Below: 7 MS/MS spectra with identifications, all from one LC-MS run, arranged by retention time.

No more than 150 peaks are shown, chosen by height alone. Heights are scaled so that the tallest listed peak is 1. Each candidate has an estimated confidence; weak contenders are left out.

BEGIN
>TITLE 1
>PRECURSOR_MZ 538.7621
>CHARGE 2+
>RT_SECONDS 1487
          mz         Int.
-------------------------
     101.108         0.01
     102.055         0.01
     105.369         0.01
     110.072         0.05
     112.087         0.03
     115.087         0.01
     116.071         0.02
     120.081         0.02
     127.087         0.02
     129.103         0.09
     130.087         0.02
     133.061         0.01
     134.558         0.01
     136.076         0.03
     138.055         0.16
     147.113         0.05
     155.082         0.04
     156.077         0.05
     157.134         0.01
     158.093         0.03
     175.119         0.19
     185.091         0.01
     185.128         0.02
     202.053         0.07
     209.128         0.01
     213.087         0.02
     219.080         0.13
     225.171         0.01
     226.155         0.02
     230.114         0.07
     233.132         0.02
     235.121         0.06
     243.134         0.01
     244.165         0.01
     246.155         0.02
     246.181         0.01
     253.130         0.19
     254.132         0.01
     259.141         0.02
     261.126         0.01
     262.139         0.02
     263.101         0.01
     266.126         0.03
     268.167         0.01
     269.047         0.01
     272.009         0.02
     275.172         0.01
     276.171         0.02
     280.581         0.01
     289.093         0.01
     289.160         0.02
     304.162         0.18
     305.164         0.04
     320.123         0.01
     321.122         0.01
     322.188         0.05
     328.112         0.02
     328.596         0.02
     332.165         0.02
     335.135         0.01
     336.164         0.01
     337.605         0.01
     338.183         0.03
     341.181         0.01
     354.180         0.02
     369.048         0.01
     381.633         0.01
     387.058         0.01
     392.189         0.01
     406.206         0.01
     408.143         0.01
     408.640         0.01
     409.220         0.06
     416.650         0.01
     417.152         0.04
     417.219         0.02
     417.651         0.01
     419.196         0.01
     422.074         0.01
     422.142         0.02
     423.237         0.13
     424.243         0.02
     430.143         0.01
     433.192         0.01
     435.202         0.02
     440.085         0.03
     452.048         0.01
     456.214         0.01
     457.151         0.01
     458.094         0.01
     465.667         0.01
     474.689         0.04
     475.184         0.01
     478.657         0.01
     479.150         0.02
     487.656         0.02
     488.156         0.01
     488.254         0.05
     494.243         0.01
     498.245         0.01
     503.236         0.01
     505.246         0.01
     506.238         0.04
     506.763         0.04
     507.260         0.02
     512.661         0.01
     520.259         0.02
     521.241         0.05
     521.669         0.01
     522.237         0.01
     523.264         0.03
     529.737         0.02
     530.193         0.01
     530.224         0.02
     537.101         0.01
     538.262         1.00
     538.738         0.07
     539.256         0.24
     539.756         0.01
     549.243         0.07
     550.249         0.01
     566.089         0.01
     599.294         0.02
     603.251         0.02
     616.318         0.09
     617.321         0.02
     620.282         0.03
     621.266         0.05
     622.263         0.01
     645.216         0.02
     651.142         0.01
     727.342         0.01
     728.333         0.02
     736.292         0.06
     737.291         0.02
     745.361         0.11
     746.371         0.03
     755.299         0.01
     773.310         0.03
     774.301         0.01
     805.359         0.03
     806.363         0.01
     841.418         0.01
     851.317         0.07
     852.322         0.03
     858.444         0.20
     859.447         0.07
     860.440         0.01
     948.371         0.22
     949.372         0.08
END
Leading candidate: AM(ox)LEQAQNR
Match confidence: firm, 99%
Alternative assignments: none
Calculated monoisotopic mass: 1075.5080 Da | Share of listed intensity explained: 20% | Bonds covered: 7 of 8 | Residues the ladder does not order: A1-M2
Peaks accounted for: 175.119 (y1), 289.160 (y2), 417.219 (y3), 488.254 (y4), 616.318 (y5), 745.361 (y6), 858.444 (y7), 219.080 (b2), 332.165 (b3), 158.093 (y1-NH3), 599.294 (y5-NH3), 727.342 (y6-H2O), 728.333 (y6-NH3), 841.418 (y7-NH3), 494.243 (y8-H2O^2+), 155.082 (b2-CH4SO), 268.167 (b3-CH4SO), 506.763 (precursor-CH4SO^2+), 102.055 (imm E), 112.087 (imm R-NH3), 507.260 (precursor-CH4SO^2+ isotope), 617.321 (y5 isotope), 746.371 (y6 isotope), 859.447 (y7 isotope)

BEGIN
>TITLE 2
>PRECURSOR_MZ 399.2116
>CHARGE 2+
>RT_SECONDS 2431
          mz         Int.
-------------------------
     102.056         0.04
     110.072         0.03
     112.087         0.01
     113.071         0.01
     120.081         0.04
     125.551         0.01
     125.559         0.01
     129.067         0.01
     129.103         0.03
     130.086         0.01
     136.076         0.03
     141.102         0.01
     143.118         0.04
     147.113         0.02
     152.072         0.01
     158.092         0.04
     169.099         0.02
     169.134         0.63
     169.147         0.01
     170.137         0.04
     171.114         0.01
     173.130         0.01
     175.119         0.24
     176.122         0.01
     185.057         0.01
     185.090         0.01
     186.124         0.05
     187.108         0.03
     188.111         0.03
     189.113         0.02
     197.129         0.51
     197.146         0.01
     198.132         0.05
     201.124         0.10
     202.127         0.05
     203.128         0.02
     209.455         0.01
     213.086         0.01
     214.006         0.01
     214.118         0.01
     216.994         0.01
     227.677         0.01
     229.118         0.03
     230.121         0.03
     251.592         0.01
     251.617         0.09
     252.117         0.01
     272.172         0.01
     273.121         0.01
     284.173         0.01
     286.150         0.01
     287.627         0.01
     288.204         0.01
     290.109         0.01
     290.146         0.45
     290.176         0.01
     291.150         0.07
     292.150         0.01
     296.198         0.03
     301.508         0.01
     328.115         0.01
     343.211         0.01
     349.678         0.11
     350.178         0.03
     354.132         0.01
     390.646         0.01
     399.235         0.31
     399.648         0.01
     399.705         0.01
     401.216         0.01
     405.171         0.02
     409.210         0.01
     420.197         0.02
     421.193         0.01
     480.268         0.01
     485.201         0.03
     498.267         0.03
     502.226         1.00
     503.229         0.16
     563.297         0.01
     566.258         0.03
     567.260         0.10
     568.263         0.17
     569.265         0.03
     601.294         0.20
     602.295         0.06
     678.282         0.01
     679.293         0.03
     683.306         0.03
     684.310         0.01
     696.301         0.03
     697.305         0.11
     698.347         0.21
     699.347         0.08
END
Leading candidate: VPVPDDR
Match confidence: firm, 99%
Alternative assignments: none
Calculated monoisotopic mass: 796.4079 Da | Share of listed intensity explained: 69% | Bonds covered: 6 of 6 | Residues the ladder does not order: none
Peaks accounted for: 175.119 (y1), 290.146 (y2), 405.171 (y3), 502.226 (y4), 251.617 (y4^2+), 601.294 (y5), 698.347 (y6), 349.678 (y6^2+), 197.129 (b2), 296.198 (b3), 158.092 (y1-NH3), 273.121 (y2-NH3), 485.201 (y4-NH3), 169.134 (a2), 185.090 (internal-PD-CO), 213.086 (internal-PD), 328.115 (internal-PDD), 409.210 (internal-PVPD), 112.087 (imm R-NH3), 170.137 (a2 isotope), 176.122 (y1 isotope), 198.132 (b2 isotope), 252.117 (y4^2+ isotope), 291.150 (y2 isotope), 292.150 (y2 2nd isotope), 350.178 (y6^2+ isotope), 503.229 (y4 isotope), 602.295 (y5 isotope), 699.347 (y6 isotope)

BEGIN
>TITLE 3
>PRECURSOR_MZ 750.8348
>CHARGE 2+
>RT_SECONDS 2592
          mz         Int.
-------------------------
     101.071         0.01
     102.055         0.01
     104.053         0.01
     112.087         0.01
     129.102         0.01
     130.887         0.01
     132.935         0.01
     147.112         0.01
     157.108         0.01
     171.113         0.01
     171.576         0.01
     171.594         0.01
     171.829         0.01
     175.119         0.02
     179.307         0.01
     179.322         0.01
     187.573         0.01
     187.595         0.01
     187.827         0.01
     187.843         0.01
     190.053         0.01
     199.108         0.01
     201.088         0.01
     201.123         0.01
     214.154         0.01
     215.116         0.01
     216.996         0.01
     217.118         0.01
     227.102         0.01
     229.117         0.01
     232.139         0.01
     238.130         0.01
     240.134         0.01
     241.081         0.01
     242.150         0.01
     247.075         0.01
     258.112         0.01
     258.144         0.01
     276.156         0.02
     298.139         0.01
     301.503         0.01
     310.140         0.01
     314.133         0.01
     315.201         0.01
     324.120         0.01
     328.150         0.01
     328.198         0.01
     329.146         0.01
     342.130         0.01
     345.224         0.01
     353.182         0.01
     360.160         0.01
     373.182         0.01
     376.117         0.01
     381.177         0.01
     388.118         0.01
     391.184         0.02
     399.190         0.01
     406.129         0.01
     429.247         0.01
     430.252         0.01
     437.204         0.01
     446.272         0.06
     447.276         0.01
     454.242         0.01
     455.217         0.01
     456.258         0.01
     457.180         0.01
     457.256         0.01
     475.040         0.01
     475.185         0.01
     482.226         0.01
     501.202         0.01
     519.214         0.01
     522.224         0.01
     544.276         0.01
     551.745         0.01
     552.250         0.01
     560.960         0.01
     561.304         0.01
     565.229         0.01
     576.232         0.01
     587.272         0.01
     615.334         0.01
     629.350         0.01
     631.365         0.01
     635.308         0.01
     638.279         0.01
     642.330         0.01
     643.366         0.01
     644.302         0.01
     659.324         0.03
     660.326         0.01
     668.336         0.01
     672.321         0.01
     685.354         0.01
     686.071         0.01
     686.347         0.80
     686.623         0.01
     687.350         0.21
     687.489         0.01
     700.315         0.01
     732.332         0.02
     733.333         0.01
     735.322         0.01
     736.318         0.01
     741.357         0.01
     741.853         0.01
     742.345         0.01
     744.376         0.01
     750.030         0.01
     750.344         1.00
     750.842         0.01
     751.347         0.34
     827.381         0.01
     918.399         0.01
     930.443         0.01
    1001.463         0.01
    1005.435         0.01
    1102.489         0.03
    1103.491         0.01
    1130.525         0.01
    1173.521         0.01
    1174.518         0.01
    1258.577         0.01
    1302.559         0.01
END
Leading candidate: TPEAPSGPQAC(cam)EEK
Match confidence: good, 90%
Alternative assignments: none
Calculated monoisotopic mass: 1499.6562 Da | Share of listed intensity explained: 6% | Bonds covered: 9 of 13 | Residues the ladder does not order: G7-A10, C11-E12
Peaks accounted for: 147.112 (y1), 276.156 (y2), 565.229 (y4), 918.399 (y8), 1005.435 (y9), 1102.489 (y10), 551.745 (y10^2+), 1173.521 (y11), 587.272 (y11^2+), 1302.559 (y12), 700.315 (y13^2+), 199.108 (b2), 328.150 (b3), 399.190 (b4), 129.102 (y1-H2O), 258.144 (y2-H2O), 310.140 (b3-H2O), 381.177 (b4-H2O), 171.113 (a2), 750.842 (precursor^2+), 101.071 (imm Q), 102.055 (imm E), 552.250 (y10^2+ isotope), 1103.491 (y10 isotope), 1174.518 (y11 isotope)

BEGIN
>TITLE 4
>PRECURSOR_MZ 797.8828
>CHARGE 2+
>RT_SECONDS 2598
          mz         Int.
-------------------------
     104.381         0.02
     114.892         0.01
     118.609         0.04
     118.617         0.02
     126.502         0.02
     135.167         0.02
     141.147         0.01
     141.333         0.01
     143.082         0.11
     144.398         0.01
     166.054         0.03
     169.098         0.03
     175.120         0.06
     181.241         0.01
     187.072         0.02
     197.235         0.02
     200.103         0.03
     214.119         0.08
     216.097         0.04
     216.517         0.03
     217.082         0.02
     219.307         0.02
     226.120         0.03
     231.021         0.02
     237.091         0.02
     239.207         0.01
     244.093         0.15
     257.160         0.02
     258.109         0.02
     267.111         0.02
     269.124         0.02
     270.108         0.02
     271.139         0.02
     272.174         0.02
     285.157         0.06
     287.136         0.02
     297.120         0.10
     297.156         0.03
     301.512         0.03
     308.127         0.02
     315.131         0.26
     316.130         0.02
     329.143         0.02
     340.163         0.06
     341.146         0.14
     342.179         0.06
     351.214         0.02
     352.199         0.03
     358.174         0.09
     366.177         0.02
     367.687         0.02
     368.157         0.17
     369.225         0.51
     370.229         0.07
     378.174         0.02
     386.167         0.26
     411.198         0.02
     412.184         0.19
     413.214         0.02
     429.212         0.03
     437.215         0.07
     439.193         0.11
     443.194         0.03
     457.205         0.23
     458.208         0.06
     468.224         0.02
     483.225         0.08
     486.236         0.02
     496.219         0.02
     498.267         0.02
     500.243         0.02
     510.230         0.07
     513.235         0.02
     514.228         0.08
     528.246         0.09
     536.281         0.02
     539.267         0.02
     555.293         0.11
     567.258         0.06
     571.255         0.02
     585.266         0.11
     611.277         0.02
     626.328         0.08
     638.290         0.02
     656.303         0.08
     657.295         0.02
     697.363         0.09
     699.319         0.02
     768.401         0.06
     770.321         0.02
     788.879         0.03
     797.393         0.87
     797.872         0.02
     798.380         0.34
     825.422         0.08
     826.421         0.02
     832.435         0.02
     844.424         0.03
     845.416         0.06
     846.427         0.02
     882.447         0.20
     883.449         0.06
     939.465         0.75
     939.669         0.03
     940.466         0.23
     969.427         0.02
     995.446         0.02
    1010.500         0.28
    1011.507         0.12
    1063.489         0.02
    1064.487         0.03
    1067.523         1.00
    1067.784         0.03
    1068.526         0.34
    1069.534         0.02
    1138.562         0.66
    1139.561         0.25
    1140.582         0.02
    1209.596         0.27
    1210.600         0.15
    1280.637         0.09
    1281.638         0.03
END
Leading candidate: AAGDAAAGAGGGAAAGEPPR
Match confidence: firm, 99%
Alternative assignments: none
Calculated monoisotopic mass: 1593.7495 Da | Share of listed intensity explained: 71% | Bonds covered: 18 of 19 | Residues the ladder does not order: none
Peaks accounted for: 175.120 (y1), 272.174 (y2), 369.225 (y3), 498.267 (y4), 555.293 (y5), 626.328 (y6), 697.363 (y7), 768.401 (y8), 825.422 (y9), 882.447 (y10), 939.465 (y11), 1010.500 (y12), 1067.523 (y13), 1138.562 (y14), 1209.596 (y15), 1280.637 (y16), 143.082 (b2), 200.103 (b3), 315.131 (b4), 386.167 (b5), 457.205 (b6), 528.246 (b7), 585.266 (b8), 656.303 (b9), 351.214 (y3-H2O), 352.199 (y3-NH3), 297.120 (b4-H2O), 368.157 (b5-H2O), 439.193 (b6-H2O), 510.230 (b7-H2O), 567.258 (b8-H2O), 638.290 (b9-H2O), 287.136 (a4), 358.174 (a5), 429.212 (a6), 500.243 (a7), 788.879 (precursor-H2O^2+), 187.072 (internal-DA), 214.119 (internal-AAA), 244.093 (internal-AGD), 258.109 (internal-DAA), 271.139 (internal-AAAG), 329.143 (internal-DAAA), 370.229 (y3 isotope), 458.208 (b6 isotope), 826.421 (y9 isotope), 883.449 (y10 isotope), 940.466 (y11 isotope), 1011.507 (y12 isotope), 1068.526 (y13 isotope), 1069.534 (y13 2nd isotope), 1139.561 (y14 isotope), 1210.600 (y15 isotope), 1281.638 (y16 isotope)

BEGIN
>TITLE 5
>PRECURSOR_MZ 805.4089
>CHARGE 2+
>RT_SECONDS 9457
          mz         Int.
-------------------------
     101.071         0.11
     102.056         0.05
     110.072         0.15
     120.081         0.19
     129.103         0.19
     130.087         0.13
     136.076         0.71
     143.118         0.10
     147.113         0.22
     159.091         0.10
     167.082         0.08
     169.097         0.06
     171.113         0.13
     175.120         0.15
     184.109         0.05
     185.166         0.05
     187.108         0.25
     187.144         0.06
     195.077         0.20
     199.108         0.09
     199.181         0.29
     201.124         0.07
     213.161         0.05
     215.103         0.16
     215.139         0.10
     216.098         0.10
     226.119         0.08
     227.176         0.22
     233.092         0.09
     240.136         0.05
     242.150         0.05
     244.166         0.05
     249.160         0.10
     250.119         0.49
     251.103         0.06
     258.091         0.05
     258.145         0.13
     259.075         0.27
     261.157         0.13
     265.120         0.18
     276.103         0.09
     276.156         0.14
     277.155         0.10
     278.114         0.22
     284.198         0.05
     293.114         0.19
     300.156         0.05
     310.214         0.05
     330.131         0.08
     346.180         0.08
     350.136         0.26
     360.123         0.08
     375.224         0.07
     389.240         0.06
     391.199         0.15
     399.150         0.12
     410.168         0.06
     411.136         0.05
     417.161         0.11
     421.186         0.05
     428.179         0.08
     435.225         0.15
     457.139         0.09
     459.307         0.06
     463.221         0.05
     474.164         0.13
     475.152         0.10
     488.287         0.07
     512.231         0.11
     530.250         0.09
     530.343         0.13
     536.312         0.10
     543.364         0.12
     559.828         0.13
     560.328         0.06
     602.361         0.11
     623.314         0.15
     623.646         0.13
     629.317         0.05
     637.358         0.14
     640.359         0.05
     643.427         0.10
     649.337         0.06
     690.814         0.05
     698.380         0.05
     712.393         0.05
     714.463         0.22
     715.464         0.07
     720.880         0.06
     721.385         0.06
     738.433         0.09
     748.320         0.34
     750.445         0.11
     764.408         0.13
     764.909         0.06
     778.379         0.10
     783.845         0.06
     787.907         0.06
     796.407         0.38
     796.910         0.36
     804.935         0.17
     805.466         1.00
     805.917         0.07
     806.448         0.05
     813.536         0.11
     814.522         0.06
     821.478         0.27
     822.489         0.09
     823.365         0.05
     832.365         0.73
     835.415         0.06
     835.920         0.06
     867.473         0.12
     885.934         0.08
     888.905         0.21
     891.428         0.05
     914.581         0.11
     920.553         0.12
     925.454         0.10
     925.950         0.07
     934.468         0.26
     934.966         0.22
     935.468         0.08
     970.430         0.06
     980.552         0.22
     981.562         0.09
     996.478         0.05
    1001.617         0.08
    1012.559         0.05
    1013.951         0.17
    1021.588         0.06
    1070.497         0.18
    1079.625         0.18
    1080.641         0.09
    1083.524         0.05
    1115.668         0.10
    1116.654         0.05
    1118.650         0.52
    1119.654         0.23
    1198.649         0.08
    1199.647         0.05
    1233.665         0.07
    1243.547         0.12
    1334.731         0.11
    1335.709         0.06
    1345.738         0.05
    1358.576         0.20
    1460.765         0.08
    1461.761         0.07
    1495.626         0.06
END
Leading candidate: QM(ox)TDPTVALTFLEK
Match confidence: firm, 99%
Alternative assignments: none
Calculated monoisotopic mass: 1608.8069 Da | Share of listed intensity explained: 25% | Bonds covered: 12 of 13 | Residues the ladder does not order: Q1-M2
Peaks accounted for: 147.113 (y1), 276.156 (y2), 389.240 (y3), 536.312 (y4), 637.358 (y5), 750.445 (y6), 821.478 (y7), 920.553 (y8), 1021.588 (y9), 1118.650 (y10), 559.828 (y10^2+), 1233.665 (y11), 1334.731 (y12), 276.103 (b2), 129.103 (y1-H2O), 130.087 (y1-NH3), 258.145 (y2-H2O), 258.091 (b2-H2O), 259.075 (b2-NH3), 360.123 (b3-NH3), 428.179 (b4-CH4SO), 474.164 (b4-H2O), 475.152 (b4-NH3), 101.071 (a1), 796.407 (precursor-H2O^2+), 284.198 (internal-VAL), 102.056 (imm E), 120.081 (imm F), 560.328 (y10^2+ isotope), 796.910 (precursor-H2O^2+ isotope), 822.489 (y7 isotope), 1119.654 (y10 isotope)
Likely co-fragmented peptide: NYLSYLPAHDC(cam)SAFETEIMR/3 at m/z 806.37, with 175.120 (y1), 278.114 (b2), 391.199 (b3), 649.337 (y5), 778.379 (y6), 925.454 (y7), 1083.524 (y9), 1243.547 (y10), 1358.576 (y11), 1495.626 (y12)

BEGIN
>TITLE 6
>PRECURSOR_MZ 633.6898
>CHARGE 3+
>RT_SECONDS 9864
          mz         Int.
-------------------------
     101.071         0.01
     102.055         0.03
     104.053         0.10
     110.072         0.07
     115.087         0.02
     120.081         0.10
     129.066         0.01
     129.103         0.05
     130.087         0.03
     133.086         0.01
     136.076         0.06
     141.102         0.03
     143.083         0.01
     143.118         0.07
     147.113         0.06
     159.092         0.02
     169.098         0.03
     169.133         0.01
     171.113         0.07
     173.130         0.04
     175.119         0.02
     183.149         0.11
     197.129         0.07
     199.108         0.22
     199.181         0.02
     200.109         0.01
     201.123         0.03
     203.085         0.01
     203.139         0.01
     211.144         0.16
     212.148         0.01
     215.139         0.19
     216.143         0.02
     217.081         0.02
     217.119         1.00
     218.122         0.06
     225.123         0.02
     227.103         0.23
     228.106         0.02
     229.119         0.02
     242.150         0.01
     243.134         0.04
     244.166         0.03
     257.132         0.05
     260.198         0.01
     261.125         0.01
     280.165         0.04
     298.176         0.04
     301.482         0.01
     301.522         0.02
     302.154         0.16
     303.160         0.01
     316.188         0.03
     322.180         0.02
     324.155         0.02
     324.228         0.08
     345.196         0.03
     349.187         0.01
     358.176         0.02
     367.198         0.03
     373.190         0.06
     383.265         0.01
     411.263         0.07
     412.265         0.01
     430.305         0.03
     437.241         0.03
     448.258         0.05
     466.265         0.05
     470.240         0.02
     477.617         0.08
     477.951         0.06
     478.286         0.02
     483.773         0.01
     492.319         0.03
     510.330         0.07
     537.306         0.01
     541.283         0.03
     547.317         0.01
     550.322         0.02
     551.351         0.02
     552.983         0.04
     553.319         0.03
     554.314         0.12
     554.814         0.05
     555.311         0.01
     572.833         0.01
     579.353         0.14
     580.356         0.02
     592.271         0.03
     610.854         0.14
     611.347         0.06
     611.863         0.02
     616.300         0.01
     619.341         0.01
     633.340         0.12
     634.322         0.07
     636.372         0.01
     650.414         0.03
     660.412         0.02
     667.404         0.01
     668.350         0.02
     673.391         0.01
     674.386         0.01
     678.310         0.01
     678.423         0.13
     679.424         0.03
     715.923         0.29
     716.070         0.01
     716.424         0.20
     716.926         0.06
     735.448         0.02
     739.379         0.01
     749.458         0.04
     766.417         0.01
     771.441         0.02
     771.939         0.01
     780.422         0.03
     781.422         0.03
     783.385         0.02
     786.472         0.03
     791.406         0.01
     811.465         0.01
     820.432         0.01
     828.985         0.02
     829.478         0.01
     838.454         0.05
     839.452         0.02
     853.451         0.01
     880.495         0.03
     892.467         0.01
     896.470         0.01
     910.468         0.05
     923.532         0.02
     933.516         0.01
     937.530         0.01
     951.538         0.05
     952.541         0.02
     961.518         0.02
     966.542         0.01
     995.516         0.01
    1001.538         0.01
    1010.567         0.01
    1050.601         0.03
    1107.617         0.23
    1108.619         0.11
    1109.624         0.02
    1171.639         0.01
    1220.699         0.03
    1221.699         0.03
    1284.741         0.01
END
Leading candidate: ELPEPILPSHLQDGLLK
Match confidence: firm, 99%
Alternative assignments: none
Calculated monoisotopic mass: 1898.0513 Da | Share of listed intensity explained: 33% | Bonds covered: 12 of 16 | Residues the ladder does not order: E1-L2, P3-E4, Q12-D13, G14-L15
Peaks accounted for: 147.113 (y1), 260.198 (y2), 430.305 (y4), 673.391 (y6), 786.472 (y7), 923.532 (y8), 1010.567 (y9), 1107.617 (y10), 554.314 (y10^2+), 1220.699 (y11), 610.854 (y11^2+), 667.404 (y12^2+), 715.923 (y13^2+), 552.983 (y15^3+), 243.134 (b2), 820.432 (b15^2+), 129.103 (y1-H2O), 130.087 (y1-NH3), 771.441 (y14-H2O^2+), 225.123 (b2-H2O), 322.180 (b3-H2O), 102.055 (a1), 215.139 (a2), 280.165 (internal-LPS-H2O), 298.176 (internal-LPS), 324.155 (internal-PEP), 324.228 (internal-PIL), 411.263 (internal-ILPS), 437.241 (internal-LPEP), 550.322 (internal-PEPIL), 101.071 (imm Q), 110.072 (imm H), 216.143 (a2 isotope), 412.265 (internal-ILPS isotope), 553.319 (y15^3+ isotope), 554.814 (y10^2+ isotope), 555.311 (y10^2+ 2nd isotope), 716.424 (y13^2+ isotope), 716.926 (y13^2+ 2nd isotope), 771.939 (y14-H2O^2+ isotope), 1108.619 (y10 isotope), 1109.624 (y10 2nd isotope), 1221.699 (y11 isotope)

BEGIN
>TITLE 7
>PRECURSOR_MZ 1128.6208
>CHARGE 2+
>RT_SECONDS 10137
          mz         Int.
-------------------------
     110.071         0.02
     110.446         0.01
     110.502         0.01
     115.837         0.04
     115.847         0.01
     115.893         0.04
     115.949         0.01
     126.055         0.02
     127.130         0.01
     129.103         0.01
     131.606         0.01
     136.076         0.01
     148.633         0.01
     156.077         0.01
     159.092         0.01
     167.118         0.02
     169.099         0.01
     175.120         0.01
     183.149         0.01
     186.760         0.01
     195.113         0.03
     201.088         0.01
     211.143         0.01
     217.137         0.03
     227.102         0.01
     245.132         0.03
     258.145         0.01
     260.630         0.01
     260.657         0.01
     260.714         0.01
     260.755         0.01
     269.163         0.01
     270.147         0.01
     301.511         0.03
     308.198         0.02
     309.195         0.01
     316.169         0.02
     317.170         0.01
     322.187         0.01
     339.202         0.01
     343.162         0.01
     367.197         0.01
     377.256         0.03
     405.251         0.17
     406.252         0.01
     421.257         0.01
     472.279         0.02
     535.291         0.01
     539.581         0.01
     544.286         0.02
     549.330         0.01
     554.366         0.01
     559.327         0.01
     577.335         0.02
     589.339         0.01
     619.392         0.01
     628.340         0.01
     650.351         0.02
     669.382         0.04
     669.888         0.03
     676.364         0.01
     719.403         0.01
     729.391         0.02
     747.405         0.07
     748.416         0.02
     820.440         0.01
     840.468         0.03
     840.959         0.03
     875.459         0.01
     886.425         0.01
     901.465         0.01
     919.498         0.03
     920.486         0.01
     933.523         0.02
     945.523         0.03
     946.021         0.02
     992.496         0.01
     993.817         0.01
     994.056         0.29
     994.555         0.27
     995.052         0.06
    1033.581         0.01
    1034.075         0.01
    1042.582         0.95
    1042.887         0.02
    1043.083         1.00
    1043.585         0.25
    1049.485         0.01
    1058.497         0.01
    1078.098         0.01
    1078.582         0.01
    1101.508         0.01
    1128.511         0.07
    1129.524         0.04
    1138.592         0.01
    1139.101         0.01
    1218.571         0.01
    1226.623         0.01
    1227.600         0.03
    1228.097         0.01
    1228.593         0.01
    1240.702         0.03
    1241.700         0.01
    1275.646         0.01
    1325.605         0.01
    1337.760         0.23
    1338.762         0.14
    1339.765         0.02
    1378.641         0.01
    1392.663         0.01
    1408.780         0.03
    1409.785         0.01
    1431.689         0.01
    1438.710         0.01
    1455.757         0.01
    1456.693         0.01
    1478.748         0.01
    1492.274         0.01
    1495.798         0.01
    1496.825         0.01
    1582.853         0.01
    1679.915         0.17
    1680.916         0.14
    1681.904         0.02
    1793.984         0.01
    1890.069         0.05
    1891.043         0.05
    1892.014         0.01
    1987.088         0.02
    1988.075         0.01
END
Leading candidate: TAPPPLPSSAPPPAQVEVVVFR
Match confidence: good, 90%
Alternative assignments: none
Calculated monoisotopic mass: 2255.2314 Da | Share of listed intensity explained: 79% | Bonds covered: 14 of 21 | Residues the ladder does not order: P5-L6, P12-E17
Peaks accounted for: 175.120 (y1), 322.187 (y2), 421.257 (y3), 619.392 (y5), 1240.702 (y11), 1337.760 (y12), 669.382 (y12^2+), 1408.780 (y13), 1495.798 (y14), 1582.853 (y15), 1679.915 (y16), 840.468 (y16^2+), 1890.069 (y18), 945.523 (y18^2+), 1987.088 (y19), 994.056 (y19^2+), 1042.582 (y20^2+), 1078.098 (y21^2+), 270.147 (b3), 367.197 (b4), 577.335 (b6), 919.498 (b10), 1033.581 (y20-H2O^2+), 559.327 (b6-H2O), 901.465 (b10-H2O), 339.202 (a4), 167.118 (internal-PP-CO), 169.099 (internal-AP), 183.149 (internal-PL-CO), 195.113 (internal-PP), 211.143 (internal-PL), 308.198 (internal-PPL), 343.162 (internal-PSSA), 405.251 (internal-PPPL), 589.339 (internal-PPPLPS), 406.252 (internal-PPPL isotope), 669.888 (y12^2+ isotope), 946.021 (y18^2+ isotope), 994.555 (y19^2+ isotope), 995.052 (y19^2+ 2nd isotope), 1034.075 (y20-H2O^2+ isotope), 1043.083 (y20^2+ isotope), 1043.585 (y20^2+ 2nd isotope), 1241.700 (y11 isotope), 1338.762 (y12 isotope), 1339.765 (y12 2nd isotope), 1409.785 (y13 isotope), 1680.916 (y16 isotope), 1988.075 (y19 isotope)

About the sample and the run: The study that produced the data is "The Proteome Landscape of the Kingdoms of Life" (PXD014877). Recorded for this sample: organism: Gallus gallus; fraction: high-pH fraction 7. Proteins were subjected to digestion with trypsin. Mass spectrometer: Q Exactive. Fragmentation method: HCD.